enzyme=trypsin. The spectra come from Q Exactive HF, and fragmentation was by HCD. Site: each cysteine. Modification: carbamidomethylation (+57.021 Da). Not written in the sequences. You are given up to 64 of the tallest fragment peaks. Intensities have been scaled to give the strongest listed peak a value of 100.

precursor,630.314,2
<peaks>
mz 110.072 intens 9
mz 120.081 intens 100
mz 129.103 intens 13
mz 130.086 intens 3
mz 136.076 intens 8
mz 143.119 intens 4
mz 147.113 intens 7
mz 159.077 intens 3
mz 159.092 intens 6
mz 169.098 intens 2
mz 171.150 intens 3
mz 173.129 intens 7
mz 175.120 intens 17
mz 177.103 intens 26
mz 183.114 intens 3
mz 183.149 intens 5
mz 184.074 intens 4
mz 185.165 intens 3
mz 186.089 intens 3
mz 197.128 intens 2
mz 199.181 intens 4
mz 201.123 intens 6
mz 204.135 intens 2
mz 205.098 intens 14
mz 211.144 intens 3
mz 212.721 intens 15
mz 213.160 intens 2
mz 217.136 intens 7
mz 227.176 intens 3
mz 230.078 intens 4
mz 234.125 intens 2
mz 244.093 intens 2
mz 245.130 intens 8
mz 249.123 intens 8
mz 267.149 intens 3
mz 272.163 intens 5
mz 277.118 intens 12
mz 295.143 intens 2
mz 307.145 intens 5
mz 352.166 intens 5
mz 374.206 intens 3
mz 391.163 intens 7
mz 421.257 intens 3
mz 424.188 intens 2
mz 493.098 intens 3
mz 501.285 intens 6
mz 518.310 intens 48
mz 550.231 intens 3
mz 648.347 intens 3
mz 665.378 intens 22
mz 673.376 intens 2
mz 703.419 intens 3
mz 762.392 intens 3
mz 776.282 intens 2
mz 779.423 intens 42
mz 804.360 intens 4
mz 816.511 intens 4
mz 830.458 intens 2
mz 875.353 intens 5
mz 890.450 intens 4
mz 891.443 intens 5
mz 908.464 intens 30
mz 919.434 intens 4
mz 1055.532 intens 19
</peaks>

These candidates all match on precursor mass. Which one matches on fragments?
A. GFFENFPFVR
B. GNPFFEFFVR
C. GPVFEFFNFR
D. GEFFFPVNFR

GFFENFPFVR, candidate A.

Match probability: 99%
Labelled peaks: 120.08 = imm F, 518.31 = y4, 779.42 = y6, 908.46 = y7, 177.10 = a2, 665.38 = y5, 1055.53 = y8, 175.12 = y1, 205.10 = b2, 277.12 = int FE, 249.12 = int FE-CO, 245.13 = int FP, 391.16 = int FEN, 217.14 = int FP-CO, 501.29 = y4-NH3, 352.17 = b3, 891.44 = y7-NH3, 890.45 = y7-H2O, 648.35 = y5-NH3, 762.39 = y6-NH3, 267.15 = int FF-CO, 421.26 = y3, 295.14 = int FF, 424.19 = int FFE, 244.09 = int EN